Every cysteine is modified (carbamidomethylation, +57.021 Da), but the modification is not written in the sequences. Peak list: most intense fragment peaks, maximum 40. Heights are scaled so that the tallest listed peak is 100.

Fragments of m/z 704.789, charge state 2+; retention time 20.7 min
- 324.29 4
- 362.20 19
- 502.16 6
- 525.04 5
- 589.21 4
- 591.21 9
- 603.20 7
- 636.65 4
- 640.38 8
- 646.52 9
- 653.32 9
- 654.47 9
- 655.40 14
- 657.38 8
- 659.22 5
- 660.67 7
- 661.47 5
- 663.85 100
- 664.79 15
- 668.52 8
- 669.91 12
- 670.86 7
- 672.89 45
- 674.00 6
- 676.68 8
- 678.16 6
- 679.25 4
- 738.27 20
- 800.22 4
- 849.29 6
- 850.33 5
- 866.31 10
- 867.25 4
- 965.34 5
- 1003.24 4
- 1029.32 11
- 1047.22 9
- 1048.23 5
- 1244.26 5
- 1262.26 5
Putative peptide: EM(+15.99)EHQFNDSGAK
Assignment confidence: near certain
Next best: -
Mods: oxidation on M2
Molecular formula: C57H85N17O23S
Monoisotopic mass: 1407.5725 Da
Share of listed intensity explained: 29%
Cleavages seen: 7 of 11
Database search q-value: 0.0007
Source protein: Long-chain-fatty-acid--CoA ligase (fadD-I, Q88EB7)
Position in protein: 113-124
Taxon: Pseudomonas putida
Neutral mass: 1407.563 Da
Residues whose order the peaks leave open: M2-E3, N7-D8, S9-A11
Annotation: 362.20 y4; 591.21 y6; 738.27 y7; 866.31 y8; 1003.24 y9; 502.16 y9++; 640.38 y11++; 1047.22 b8; 1262.26 b11; 849.29 y8-NH3; 525.04 b4-H2O; 800.22 b6-H2O; 1029.32 b8-H2O; 867.25 y8 13C; 1048.23 b8 13C

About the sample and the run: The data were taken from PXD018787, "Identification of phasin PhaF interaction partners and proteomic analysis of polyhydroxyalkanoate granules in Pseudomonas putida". The sample is from Pseudomonas putida KT2440. Pull-down eluates or isolated PHA granules run briefly on SDS-PAGE, two gel slices trypsin-digested; nanoLC on Acclaim PepMap C18 (110 min gradient), LTQ-Orbitrap Velos positive mode, top-15 CID. Sample details: strain: KT2440; material: PHA granules; medium: M63 nitrogen-limited minimal medium with 15 mM sodium octanoate; time: 24 hours; extract: glycerol gradient granule isolation. Protease: trypsin. Mass spectrometer LTQ Orbitrap Velos, fragmentation CID. Expect fragment mass errors of up to 0.5 m/z.